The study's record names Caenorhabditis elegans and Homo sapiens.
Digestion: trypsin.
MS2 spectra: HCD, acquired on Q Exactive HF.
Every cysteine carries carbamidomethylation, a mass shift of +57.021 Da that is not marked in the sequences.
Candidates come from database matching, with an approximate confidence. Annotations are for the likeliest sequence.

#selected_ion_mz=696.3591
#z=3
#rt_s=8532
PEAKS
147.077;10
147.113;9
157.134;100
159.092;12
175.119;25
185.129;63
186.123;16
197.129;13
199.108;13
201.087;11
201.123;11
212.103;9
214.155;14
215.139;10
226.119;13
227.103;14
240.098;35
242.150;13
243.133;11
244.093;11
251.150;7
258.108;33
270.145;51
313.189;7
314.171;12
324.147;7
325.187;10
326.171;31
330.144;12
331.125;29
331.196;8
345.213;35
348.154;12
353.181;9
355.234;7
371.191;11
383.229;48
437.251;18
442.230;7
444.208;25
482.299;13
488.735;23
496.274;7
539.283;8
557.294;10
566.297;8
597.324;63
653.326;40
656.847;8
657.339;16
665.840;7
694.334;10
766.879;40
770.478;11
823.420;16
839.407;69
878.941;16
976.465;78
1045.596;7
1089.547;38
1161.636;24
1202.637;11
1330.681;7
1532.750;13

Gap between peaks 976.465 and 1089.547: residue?
The gap comes to 113.082. The residue that fits is leucine or isoleucine (L/I), residue mass 113.084.

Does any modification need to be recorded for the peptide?
No reportable modification.

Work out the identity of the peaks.
y1 +R at 175.119 | y3 +YV at 437.251 | y4 +E at 566.297 | y5 +S at 653.326 | y6 +W at 839.407 | y7 +H at 976.465 | y7(2+) at 488.735 | y8 +L at 1089.547 | y9 +L at 1202.637 | y10 +Q at 1330.681 | y12 +SD at 1532.750 | y12(2+) at 766.879 | y13(2+) +I at 823.420 | b2 +AL at 185.129 | b3 +E at 314.171 | b4 +Q at 442.230 | y10-H2O(2+) at 656.847 | y10-NH3(2+) at 657.339 | y14-NH3(2+) at 878.941 | a2 at 157.134 | int IS at 201.123 | int QI-CO at 214.155 | int LE-CO at 215.139 | int EQ-H2O at 240.098 | int QI at 242.150 | int LE at 243.133 | int DQ at 244.093 | int LH at 251.150 | int EQ at 258.108 | int HW at 324.147 | int SDQ at 331.125 | int LEQ-H2O at 353.181 | int QLL at 355.234 | int LEQ at 371.191 | int QISD at 444.208 | imm(W) at 159.092

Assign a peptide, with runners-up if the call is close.
ALEQISDQLLHWSEYVR 0.99

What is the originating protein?
Protein MAK16 homolog (C16A3.6, Q18035, Caenorhabditis elegans), residues 89 to 105.